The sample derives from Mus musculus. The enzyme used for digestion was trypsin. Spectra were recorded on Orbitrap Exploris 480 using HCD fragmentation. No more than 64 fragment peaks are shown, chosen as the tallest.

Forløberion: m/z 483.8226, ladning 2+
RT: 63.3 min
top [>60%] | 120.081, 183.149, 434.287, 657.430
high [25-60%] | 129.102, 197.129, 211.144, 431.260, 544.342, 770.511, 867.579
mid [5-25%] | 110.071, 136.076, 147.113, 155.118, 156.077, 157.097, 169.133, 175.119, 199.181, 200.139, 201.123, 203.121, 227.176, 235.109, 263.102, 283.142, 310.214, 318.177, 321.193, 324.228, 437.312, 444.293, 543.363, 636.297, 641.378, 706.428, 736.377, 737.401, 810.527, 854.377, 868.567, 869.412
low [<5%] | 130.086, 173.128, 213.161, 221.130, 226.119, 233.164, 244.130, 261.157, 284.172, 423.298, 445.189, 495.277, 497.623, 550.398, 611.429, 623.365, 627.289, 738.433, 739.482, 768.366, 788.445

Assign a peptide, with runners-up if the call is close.
IPVLLLGNK (99%)

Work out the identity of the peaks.
147.113 -> y1 | 261.157 -> y2 | 318.177 -> y3 | 431.260 -> y4 | 544.342 -> y5 | 657.430 -> y6 | 211.144 -> b2 | 310.214 -> b3 | 423.298 -> b4 | 129.102 -> y1-18 | 130.086 -> y1-17 | 244.130 -> y2-17 | 739.482 -> y7-17 | 183.149 -> a2

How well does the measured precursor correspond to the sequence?
Calculated m/z 483.8210 implies an error of +3.4 ppm.

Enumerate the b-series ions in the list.
b2, b3 and b4.